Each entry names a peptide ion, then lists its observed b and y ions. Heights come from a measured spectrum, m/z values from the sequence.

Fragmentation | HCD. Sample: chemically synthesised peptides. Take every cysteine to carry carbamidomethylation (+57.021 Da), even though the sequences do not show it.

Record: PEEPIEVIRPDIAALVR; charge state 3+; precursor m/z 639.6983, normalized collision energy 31
175.119	60	y1
227.103	300	b2
356.145	200	b3
505.809	30	y9++
562.351	30	y10++
611.885	80	y11++
642.430	60	y6
676.406	120	y12++
732.948	50	y13++
781.475	999	y14++
845.996	490	y15++
854.509	40	y8
910.517	350	y16++

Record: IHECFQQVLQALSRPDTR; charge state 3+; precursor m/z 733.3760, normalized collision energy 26
251.150	400	b2
276.167	679	y2
380.193	160	b3
756.418	80	y13++
829.952	80	y14++
909.968	280	y15++
961.981	480	b16++
974.489	999	y16++

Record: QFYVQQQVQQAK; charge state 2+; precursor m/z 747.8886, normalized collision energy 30
147.113	350	y1
218.150	400	y2
276.134	829	b2
346.208	340	y3
439.198	739	b3
474.267	599	y4
528.793	60	y9++
538.266	170	b4
573.336	460	y5
666.325	150	b5
701.394	480	y6
794.383	80	b6
829.453	629	y7
957.511	999	y8
1021.510	60	b8
1056.580	619	y9
1219.643	539	y10

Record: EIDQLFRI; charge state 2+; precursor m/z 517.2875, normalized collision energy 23
132.102	170	y1
243.134	300	b2
288.203	559	y2
396.224	120	y6++
435.271	999	y3
451.740	70	b7++
486.219	70	b4
548.355	619	y4
599.304	100	b5
676.414	240	y5
791.441	889	y6
902.473	60	b7

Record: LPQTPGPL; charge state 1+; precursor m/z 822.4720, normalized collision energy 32
211.144	60	b2
229.155	490	y2
286.176	230	y3
339.203	110	b3
383.229	999	y4
440.250	410	b4
484.277	220	y5
594.325	70	b6
691.377	50	b7
709.388	150	y7

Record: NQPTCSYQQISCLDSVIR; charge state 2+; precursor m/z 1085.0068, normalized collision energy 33
175.119	150	y1
243.109	300	b2
288.203	100	y2
340.162	20	b3
387.271	30	y3
474.303	390	y4
589.330	180	y5
702.414	100	y6
862.445	210	y7
864.906	30	y14++
949.477	999	y8
963.956	400	y16++
1062.561	450	y9
1107.452	30	b9
1190.620	390	y10
1318.678	370	y11
1481.742	140	y12
1568.774	110	y13